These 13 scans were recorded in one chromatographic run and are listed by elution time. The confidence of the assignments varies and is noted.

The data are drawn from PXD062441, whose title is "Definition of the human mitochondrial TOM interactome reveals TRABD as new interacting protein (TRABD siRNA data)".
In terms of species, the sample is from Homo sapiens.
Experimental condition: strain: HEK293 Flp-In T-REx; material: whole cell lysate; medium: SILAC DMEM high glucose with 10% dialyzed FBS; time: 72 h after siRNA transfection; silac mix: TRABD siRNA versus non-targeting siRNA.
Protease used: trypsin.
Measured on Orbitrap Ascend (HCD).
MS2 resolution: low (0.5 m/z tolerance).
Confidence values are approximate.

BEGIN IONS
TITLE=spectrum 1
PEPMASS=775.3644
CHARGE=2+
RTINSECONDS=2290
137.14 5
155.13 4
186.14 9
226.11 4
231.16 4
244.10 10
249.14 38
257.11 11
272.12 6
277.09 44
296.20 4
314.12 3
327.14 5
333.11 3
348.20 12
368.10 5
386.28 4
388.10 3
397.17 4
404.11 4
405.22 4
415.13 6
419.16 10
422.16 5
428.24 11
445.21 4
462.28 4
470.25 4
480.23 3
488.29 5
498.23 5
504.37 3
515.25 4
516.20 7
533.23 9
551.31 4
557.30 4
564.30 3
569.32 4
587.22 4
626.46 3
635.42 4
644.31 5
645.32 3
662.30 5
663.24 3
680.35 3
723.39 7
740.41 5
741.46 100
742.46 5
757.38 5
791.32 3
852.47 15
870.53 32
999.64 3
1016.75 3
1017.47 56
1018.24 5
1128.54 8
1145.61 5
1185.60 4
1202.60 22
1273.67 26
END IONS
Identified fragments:
y1: 155.13
y2: 226.11
y3: 327.14
y4: 428.24
y5: 557.30
y6: 644.31
y7: 741.46
y8: 870.53
y9: 1017.47
y10: 1145.61
y11: 1202.60
y12: 1273.67
b2: 277.09
b3: 348.20
b4: 405.22
b5: 533.23
b6: 680.35
y1-H2O: 137.14
y7-H2O: 723.39
y8-H2O: 852.47
y10-NH3: 1128.54
y11-NH3: 1185.60
b5-H2O: 515.25
b5-NH3: 516.20
b6-H2O: 662.30
b7-H2O: 791.32
a2: 249.14
y6 isotope: 645.32
y7 isotope: 742.46
Call: FEAGQFEPSETTAK(+8.01) (0.99)

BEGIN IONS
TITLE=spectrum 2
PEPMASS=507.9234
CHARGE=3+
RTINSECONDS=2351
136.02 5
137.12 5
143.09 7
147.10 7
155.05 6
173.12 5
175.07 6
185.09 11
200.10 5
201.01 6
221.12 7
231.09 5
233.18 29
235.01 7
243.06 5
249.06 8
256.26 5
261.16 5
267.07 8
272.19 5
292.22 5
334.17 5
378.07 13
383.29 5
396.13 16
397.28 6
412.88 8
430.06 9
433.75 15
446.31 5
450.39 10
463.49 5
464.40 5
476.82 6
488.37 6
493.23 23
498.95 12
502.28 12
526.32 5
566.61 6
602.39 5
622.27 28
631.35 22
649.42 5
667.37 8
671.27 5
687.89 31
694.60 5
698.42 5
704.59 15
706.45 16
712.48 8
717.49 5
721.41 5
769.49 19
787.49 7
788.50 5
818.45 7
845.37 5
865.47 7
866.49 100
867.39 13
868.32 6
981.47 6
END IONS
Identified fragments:
y1: 185.09
y4: 526.32
y6: 712.48
y7: 769.49
y8: 866.49
y8++: 433.75
y11++: 631.35
y12++: 687.89
b2: 261.16
b9++: 498.95
y9-H2O++: 493.23
y11-H2O++: 622.27
a2: 233.18
Call: FLEEHPGGEEVLR(+10.01) (0.99)

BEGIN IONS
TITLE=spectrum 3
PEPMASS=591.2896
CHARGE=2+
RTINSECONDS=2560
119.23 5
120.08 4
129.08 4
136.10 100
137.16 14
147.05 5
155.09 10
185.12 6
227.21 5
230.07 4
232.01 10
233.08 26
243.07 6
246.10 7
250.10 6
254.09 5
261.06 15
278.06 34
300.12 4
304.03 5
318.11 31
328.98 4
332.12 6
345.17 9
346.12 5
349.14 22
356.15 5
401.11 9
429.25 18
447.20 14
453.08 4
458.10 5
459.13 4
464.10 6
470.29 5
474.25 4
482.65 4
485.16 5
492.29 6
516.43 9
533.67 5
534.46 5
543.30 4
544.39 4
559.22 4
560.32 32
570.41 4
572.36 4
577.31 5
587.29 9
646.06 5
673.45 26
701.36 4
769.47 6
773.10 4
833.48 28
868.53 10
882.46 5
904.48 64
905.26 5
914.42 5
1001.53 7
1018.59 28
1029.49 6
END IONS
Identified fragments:
y1: 155.09
y2: 318.11
y3: 447.20
y4: 560.32
y5: 673.45
y6: 833.48
y7: 904.48
y8: 1018.59
b2: 278.06
b3: 349.14
y2-H2O: 300.12
y3-H2O: 429.25
y4-NH3: 543.30
y8-NH3: 1001.53
b2-NH3: 261.06
b3-NH3: 332.12
a2: 250.10
Call: YNAC(+57.02)ILEYK(+8.01) (0.99)

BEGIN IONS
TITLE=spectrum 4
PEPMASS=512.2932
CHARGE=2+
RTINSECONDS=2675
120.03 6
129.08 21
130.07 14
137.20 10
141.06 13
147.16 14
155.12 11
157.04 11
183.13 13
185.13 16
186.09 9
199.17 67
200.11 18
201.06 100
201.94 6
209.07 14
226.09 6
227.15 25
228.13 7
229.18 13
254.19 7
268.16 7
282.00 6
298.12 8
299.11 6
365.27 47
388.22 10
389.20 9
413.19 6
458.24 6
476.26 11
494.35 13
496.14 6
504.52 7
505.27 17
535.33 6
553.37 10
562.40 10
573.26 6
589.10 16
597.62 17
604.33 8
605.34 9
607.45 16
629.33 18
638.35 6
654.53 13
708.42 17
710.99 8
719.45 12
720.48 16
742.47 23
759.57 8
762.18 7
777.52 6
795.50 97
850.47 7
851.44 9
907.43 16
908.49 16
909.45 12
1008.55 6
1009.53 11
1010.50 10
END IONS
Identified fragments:
y1: 155.12
y2: 268.16
y3: 365.27
y4: 494.35
y5: 607.45
y6: 708.42
y7: 795.50
y8: 908.49
b2: 229.18
y1-H2O: 137.20
y7-H2O: 777.52
b3-H2O: 298.12
b8-H2O: 851.44
a2: 201.06
y8 isotope: 909.45
Call: DLSTIEPLK(+8.01) (0.50); DISTLEPLK(+8.01) (0.50)
The sequence fits with Ile and with Leu.

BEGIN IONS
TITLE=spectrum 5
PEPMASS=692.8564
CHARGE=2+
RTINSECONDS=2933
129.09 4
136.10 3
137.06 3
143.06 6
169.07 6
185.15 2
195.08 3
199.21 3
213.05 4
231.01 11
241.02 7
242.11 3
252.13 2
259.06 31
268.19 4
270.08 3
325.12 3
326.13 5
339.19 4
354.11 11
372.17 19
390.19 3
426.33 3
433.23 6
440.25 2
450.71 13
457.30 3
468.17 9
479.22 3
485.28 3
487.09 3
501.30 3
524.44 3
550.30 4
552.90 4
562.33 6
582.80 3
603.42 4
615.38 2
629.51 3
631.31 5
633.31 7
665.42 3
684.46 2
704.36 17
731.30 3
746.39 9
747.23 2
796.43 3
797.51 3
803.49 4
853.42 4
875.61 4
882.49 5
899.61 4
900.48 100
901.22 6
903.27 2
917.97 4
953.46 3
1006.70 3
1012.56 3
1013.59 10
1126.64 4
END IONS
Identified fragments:
y2: 270.08
y3: 433.23
y4: 562.33
y5: 633.31
y6: 704.36
y7: 803.49
y8: 900.48
y8++: 450.71
y9: 1013.59
y10: 1126.64
b2: 259.06
b3: 372.17
b4: 485.28
y2-H2O: 252.13
y5-H2O: 615.38
y8-H2O: 882.49
b2-H2O: 241.02
b3-H2O: 354.11
b4-NH3: 468.17
a2: 231.01
a4: 457.30
imm. Y: 136.10
Call: EEIIPVAAEYDK(+8.01) (0.99)

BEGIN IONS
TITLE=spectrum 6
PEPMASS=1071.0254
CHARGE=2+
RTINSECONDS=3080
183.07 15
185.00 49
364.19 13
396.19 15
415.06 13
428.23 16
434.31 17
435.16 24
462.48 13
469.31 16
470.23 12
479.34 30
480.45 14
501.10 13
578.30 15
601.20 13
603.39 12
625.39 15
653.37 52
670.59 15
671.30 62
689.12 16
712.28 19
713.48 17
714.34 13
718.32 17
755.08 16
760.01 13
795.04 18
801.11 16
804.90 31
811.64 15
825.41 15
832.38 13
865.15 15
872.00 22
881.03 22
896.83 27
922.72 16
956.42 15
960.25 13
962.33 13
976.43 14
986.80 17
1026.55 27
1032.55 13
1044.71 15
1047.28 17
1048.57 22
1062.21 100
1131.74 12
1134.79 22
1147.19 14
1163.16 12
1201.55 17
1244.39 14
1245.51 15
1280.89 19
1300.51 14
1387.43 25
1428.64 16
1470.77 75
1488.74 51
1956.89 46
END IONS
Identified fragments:
y1: 185.00
y6: 671.30
y9: 1032.55
y12: 1245.51
y14: 1387.43
y15: 1488.74
b7: 653.37
b9: 825.41
b16: 1470.77
b21: 1956.89
b4-H2O: 364.19
a7: 625.39
p-H2O++: 1062.21
Call: R(+10.01)GTGGVDTAAVGGVFDVSNADR(+10.01) (0.90)

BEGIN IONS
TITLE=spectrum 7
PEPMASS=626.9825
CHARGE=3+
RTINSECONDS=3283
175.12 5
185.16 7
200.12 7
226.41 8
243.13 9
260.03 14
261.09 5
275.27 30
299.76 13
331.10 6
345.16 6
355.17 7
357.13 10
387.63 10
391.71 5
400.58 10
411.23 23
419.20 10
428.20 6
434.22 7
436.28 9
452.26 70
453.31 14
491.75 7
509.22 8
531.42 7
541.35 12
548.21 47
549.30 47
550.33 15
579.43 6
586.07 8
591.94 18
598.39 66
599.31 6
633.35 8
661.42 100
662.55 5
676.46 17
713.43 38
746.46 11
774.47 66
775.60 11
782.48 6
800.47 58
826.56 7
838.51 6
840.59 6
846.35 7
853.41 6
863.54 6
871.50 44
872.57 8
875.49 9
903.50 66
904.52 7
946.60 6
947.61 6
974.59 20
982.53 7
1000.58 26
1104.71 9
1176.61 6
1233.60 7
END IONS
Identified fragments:
y1: 175.12
y3: 345.16
b3: 419.20
b4: 548.21
b5: 661.42
b6: 774.47
b6++: 387.63
b7: 903.50
b7++: 452.26
b8: 974.59
b9++: 531.42
b10: 1176.61
b11: 1233.60
y7-H2O: 800.47
a5: 633.35
a6: 746.46
a7: 875.49
b5 isotope: 662.55
b6 isotope: 775.60
b7 isotope: 904.52
Call: RFDEILEASDGIM(+57.02)VAR (0.65); RFDEILEASD(+57.02)GIMVAR (0.10)
The site of the modification is ambiguous.

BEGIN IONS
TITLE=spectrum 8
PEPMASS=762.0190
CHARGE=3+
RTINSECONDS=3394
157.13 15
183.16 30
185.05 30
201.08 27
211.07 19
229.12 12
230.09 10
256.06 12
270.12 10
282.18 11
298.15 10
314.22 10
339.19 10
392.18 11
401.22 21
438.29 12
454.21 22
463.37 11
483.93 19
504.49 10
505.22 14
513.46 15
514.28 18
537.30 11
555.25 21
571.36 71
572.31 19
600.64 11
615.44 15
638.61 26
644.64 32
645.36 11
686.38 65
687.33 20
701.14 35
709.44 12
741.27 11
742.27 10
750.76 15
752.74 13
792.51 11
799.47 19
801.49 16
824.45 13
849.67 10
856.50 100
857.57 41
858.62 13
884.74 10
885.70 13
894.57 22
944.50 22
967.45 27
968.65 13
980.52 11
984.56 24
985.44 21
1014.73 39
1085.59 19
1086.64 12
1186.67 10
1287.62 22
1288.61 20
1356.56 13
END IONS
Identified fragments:
y2: 270.12
y6: 709.44
y9: 980.52
y12: 1356.56
y17++: 944.50
b10-H2O++: 513.46
Call: VAILVDDMADTC(+57.02)GTIC(+57.02)HAADK(+8.01) (0.40)

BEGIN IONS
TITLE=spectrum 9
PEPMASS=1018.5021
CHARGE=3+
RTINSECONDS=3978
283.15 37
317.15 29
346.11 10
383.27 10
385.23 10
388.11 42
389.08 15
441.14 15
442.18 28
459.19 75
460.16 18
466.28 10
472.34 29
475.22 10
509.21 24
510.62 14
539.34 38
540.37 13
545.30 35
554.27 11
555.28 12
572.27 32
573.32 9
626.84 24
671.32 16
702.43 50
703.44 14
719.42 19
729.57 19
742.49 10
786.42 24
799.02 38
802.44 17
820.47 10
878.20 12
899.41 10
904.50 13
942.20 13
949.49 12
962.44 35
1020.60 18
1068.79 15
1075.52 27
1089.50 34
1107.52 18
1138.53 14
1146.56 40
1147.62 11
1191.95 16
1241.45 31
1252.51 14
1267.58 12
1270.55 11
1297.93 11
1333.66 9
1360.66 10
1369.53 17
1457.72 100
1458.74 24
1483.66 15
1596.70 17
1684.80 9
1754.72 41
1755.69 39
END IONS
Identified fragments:
y3: 385.23
y4: 472.34
y7: 802.44
y8: 962.44
y9: 1075.52
y10: 1146.56
y12: 1360.66
y13: 1457.72
y13++: 729.57
y15: 1684.80
b4: 509.21
b6: 719.42
b7: 820.47
b8: 949.49
b8++: 475.22
b9: 1020.60
b10: 1107.52
b10++: 554.27
b11: 1270.55
b12: 1369.53
b13: 1483.66
b13++: 742.49
b14: 1596.70
b14++: 799.02
y6-NH3: 671.32
b10-H2O: 1089.50
b11-H2O: 1252.51
y10 isotope: 1147.62
y13 isotope: 1458.74
Call: (+57.02)-ADHQPLTEASYVNLPTIALC(+57.02)NTDSPLR (0.60); ADH(+57.02)QPLTEASYVNLPTIALC(+57.02)NTDSPLR (0.10)
The site of the modification is ambiguous.

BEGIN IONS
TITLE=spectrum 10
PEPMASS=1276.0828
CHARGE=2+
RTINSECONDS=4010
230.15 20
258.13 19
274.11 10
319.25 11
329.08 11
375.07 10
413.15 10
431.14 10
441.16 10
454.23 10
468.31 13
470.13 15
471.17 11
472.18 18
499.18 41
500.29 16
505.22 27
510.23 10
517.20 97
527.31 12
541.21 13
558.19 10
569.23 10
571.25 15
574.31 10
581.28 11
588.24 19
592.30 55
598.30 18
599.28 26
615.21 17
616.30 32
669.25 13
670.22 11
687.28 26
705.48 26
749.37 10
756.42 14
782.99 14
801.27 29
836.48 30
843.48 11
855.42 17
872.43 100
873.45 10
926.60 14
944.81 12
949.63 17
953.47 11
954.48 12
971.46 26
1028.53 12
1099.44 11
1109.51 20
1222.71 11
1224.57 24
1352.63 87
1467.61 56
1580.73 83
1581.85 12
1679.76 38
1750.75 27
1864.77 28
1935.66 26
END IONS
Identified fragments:
y3: 319.25
y5: 505.22
y6: 592.30
y7: 705.48
y8: 836.48
y9: 949.63
y10: 1109.51
y11: 1224.57
y13: 1352.63
y14: 1467.61
y15: 1580.73
y16: 1679.76
y17: 1750.75
y18: 1864.77
b2: 258.13
b5: 517.20
b6: 616.30
b7: 687.28
b8: 801.27
b9: 872.43
b10: 971.46
y4-NH3: 431.14
y6-H2O: 574.31
b5-H2O: 499.18
b6-H2O: 598.30
b6-NH3: 599.28
b7-H2O: 669.25
b9-NH3: 855.42
b10-H2O: 953.47
b10-NH3: 954.48
a2: 230.15
a6: 588.24
b5-H2O isotope: 500.29
b9 isotope: 873.45
y15 isotope: 1581.85
Call: AE(+57.02)GSDVANAVLDGADC(+57.02)IMLSGETAK (0.20); AEGSD(+57.02)VANAVLDGADC(+57.02)IMLSGETAK (0.20)
The site of the modification is ambiguous.

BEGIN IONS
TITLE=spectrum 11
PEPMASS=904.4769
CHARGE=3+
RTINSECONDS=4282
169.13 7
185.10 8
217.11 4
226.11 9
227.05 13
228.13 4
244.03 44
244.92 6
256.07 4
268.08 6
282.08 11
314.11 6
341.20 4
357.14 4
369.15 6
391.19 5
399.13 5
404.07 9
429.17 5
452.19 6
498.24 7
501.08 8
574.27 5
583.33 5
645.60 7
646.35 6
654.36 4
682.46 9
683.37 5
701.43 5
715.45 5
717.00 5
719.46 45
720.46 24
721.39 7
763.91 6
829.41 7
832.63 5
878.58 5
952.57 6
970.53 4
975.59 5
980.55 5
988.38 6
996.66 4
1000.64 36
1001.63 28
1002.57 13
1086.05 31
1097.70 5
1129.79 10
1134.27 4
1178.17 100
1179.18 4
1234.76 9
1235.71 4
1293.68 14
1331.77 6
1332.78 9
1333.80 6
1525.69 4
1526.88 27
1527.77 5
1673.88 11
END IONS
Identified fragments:
y1: 185.10
y11: 1293.68
y12++: 715.45
y13: 1526.88
y13++: 763.91
y14: 1673.88
y16++: 952.57
y19++: 1086.05
y20++: 1129.79
y21++: 1178.17
y22++: 1234.76
b2: 244.03
b3: 357.14
b2-H2O: 226.11
b2-NH3: 227.05
y13 isotope: 1527.77
Call: DQIPSPGLMVFPK(+8.01)PVTALEYTFSR(+10.01) (0.99)

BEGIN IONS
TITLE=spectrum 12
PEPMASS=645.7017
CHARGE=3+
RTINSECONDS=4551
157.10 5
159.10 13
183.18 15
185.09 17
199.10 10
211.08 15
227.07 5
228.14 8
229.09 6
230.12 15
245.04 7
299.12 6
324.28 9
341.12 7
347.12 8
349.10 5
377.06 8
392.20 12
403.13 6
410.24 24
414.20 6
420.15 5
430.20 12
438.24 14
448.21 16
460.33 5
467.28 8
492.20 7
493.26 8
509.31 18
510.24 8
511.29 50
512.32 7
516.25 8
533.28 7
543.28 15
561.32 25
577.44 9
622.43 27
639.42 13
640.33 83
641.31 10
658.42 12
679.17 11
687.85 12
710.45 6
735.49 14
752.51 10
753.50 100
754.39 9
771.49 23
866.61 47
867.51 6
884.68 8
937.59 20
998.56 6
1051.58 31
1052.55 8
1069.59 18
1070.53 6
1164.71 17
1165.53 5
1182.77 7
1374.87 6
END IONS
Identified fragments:
y1: 185.09
y2++: 157.10
y3: 410.24
y4: 511.29
y5: 640.33
y6: 753.50
y7: 866.61
y8: 937.59
y9: 1051.58
y10: 1164.71
y12: 1374.87
y12++: 687.85
b2: 159.10
b3: 230.12
b5: 448.21
b6: 561.32
b7: 658.42
b8: 771.49
b9: 884.68
b10: 998.56
b11: 1069.59
b12: 1182.77
y3-H2O: 392.20
y4-H2O: 493.26
y5-H2O: 622.43
b5-H2O: 430.20
b6-H2O: 543.28
a6: 533.28
y11++ or b13-H2O++: 639.42
y13-H2O++ or y6-H2O: 735.49
y4 isotope: 512.32
y5 isotope: 641.31
y6 isotope: 754.39
y7 isotope: 867.51
b11 isotope: 1070.53
y10 isotope: 1165.53
Call: TGAFALPILNALLETPQR(+10.01) (0.99)

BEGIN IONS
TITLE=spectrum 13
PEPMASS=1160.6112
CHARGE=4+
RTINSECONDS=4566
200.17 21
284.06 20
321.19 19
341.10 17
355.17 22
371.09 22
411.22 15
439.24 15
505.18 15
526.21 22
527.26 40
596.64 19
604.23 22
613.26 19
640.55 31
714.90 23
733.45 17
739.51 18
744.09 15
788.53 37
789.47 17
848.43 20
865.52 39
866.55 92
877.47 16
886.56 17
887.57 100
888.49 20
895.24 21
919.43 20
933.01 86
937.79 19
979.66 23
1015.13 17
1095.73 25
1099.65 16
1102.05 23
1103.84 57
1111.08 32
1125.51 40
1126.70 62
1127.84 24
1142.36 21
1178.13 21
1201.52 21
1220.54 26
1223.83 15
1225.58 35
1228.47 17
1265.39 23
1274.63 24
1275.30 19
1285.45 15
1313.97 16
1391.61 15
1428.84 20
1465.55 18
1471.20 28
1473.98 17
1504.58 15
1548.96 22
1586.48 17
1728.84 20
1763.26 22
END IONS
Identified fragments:
y2: 321.19
y7: 866.55
y8: 979.66
y9: 1126.70
y10: 1225.58
y16++: 933.01
y26+++: 1015.13
y27++: 1586.48
y7-H2O: 848.43
a2: 200.17
y9 isotope: 1127.84
Call: NIPPYFVALVPQEEELDDQK(+8.01)IQVTPPGFQLVFLPFADDK(+8.01)R(+10.01) (0.90)